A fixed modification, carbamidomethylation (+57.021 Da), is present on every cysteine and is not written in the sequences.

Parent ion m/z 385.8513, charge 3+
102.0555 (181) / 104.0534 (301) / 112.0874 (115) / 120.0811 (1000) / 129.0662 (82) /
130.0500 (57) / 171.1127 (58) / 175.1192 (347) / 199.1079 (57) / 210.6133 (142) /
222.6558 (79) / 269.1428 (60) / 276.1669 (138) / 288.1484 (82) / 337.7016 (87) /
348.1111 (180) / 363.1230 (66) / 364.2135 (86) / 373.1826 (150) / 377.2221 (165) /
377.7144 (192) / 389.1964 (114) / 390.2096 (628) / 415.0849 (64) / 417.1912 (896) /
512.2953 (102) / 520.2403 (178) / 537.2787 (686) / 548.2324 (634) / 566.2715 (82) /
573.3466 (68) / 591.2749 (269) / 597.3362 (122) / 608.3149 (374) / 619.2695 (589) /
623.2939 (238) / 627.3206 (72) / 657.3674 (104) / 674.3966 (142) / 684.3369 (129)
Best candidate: RMEMAFNTR
Probability: 99%
Molecular formula: C47H78N16O14S2
Calculated mass: 1154.5325 Da
Backbone bonds with an ion: 7 of 8
From protein: Neurolysin, mitochondrial (NLN, Q9BYT8)
Position in protein: 263-271
Protein's organism: Homo sapiens
Neutral mass: 1154.532 Da
Residues the ladder does not order: R1-M2
Ions assigned: immonium E at 102.06; immonium M at 104.05; immonium R-NH3 at 112.09; immonium F at 120.08; y_1 at 175.12; y_4 2+ at 269.14; y_2 at 276.17; b_2 at 288.15; y_3-NH3 at 373.18; a_3 at 389.20; y_3 at 390.21; b_3 at 417.19; a_4 at 520.24; y_4 at 537.28; b_4 at 548.23; a_5 at 591.27; y_5 at 608.31; b_5 at 619.27

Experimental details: Species: Homo sapiens. Sample conditions: strain: U2OS; material: cells; method: Q Exactive HF; fraction: F5. Enzymatic digestion was performed using trypsin. Ion dissociation was performed by HCD.